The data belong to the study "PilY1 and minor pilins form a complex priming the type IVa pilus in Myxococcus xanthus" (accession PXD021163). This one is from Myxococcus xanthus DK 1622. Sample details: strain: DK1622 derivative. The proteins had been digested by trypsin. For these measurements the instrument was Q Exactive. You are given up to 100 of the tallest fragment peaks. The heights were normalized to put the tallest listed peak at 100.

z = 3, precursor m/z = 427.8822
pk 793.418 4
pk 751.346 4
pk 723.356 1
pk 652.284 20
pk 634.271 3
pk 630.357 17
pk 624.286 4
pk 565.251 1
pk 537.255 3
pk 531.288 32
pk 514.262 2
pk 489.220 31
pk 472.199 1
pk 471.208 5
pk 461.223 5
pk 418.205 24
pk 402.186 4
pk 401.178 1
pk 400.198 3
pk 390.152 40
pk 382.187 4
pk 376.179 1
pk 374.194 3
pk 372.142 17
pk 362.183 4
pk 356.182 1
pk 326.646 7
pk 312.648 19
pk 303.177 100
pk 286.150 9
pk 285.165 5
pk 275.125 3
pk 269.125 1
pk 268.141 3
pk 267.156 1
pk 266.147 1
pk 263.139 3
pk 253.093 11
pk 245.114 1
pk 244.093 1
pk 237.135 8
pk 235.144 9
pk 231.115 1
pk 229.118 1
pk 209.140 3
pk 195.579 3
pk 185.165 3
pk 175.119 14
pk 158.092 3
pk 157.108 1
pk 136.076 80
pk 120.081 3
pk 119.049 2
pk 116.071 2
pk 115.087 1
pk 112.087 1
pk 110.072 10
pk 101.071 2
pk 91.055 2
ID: YGRLM[Oxidation]GGAIDGR
Estimated confidence: very weak
Assigned peaks: 112.09 -> imm(R-NH3); 136.08 -> imm(Y); 157.11 -> y1-H2O; 158.09 -> y1-NH3; 175.12 -> y1; 266.15 -> y5²⁺; 286.15 -> y6-NH3²⁺; 376.18 -> b7²⁺; 514.26 -> y5-NH3; 531.29 -> y5; 723.36 -> a7; 751.35 -> b7